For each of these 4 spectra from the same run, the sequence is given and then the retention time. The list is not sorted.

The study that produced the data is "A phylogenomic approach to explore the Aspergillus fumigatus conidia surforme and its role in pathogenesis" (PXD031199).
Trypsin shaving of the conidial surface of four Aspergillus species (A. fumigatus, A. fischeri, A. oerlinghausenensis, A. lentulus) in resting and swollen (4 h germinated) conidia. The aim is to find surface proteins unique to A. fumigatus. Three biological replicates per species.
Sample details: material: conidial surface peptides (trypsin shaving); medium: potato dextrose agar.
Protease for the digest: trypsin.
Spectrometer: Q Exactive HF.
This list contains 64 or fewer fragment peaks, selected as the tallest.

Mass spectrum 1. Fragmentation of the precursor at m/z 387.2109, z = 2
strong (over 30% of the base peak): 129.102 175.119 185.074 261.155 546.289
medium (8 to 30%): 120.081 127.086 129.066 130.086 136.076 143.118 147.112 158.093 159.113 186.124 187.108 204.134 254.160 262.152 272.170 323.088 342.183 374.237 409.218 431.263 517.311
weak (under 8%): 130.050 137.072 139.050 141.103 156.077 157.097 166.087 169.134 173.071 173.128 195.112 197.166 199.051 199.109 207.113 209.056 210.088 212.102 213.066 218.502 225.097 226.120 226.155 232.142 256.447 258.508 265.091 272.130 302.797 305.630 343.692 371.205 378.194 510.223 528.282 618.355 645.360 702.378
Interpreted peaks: [(129.066, "b2"), (129.102, "y1-H2O"), (130.086, "y1-NH3"), (147.112, "y1"), (186.124, "y2-H2O"), (187.108, "y2-NH3"), (204.134, "y2"), (261.155, "y3"), (374.237, "y4"), (431.263, "y5"), (528.282, "y6-H2O"), (546.289, "y6"), (645.360, "y7"), (702.378, "y8")]
Likeliest peptide: AGVDGIGGK
Confidence in the match: very strong, 99%
Recorded at 25.0 min

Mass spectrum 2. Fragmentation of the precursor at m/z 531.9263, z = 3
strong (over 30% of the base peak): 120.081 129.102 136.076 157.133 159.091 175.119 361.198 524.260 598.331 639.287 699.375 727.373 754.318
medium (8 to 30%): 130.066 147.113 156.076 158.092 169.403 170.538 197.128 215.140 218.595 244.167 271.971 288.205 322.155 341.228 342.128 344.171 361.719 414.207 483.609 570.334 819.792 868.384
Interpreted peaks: [(136.076, "imm Y"), (157.133, "a2"), (158.092, "y1-NH3"), (159.091, "imm W"), (175.119, "y1"), (341.228, "b3"), (344.171, "y2-NH3"), (361.198, "y2"), (414.207, "RQE internal"), (524.260, "y3"), (570.334, "a5"), (598.331, "b5"), (639.287, "y4"), (699.375, "a6"), (727.373, "b6"), (754.318, "y5")]
Likeliest peptide: AIRQEEIDDYWR
Confidence in the match: very strong, 99%
Recorded at 51.9 min

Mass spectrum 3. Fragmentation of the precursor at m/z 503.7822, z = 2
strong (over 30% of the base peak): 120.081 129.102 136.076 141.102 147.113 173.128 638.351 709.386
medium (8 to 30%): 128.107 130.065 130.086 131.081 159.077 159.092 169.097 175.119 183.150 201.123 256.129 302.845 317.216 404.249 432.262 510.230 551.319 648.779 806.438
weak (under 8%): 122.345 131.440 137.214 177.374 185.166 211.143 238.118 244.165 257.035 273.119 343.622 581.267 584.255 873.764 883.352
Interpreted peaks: [(120.081, "imm F"), (129.102, "y1-H2O"), (130.086, "y1-NH3"), (131.081, "AS-CO internal"), (141.102, "PA-CO internal"), (147.113, "y1"), (159.077, "AS internal"), (169.097, "PA internal"), (173.128, "a2"), (183.150, "LP-CO internal"), (201.123, "b2"), (211.143, "LP internal"), (238.118, "PAS-H2O internal"), (256.129, "PAS internal"), (317.216, "y3"), (404.249, "y4"), (551.319, "y5"), (638.351, "y6"), (709.386, "y7"), (806.438, "y8")]
Likeliest peptide: SLPASFSGLK
Confidence in the match: very strong, 99%
Recorded at 47.9 min

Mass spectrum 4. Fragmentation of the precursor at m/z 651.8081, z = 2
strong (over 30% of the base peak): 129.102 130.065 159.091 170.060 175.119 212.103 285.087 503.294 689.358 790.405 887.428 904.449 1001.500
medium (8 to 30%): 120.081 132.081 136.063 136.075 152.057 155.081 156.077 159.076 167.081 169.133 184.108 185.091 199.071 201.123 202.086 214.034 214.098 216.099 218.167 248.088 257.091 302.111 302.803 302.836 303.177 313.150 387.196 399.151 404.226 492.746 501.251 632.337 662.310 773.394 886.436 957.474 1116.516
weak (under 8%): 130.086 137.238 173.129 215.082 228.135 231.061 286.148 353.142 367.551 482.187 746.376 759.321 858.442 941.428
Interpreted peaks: [(159.076, "TG internal"), (159.091, "imm W"), (173.129, "VT-CO internal"), (175.119, "y1"), (184.108, "PN-CO internal"), (201.123, "VT internal"), (212.103, "PN internal"), (216.099, "NT internal"), (286.148, "y2-NH3"), (302.111, "b2"), (303.177, "y2"), (313.150, "PNT internal"), (387.196, "y3-NH3"), (404.226, "y3"), (501.251, "y9(2+)"), (503.294, "y4"), (632.337, "y5"), (689.358, "y6"), (790.405, "y7"), (886.436, "y8-H2O"), (887.428, "y8-NH3"), (904.449, "y8"), (1001.500, "y9")]
Likeliest peptide: WDPNTGEVTQR
Confidence in the match: very strong, 99%
Recorded at 34.4 min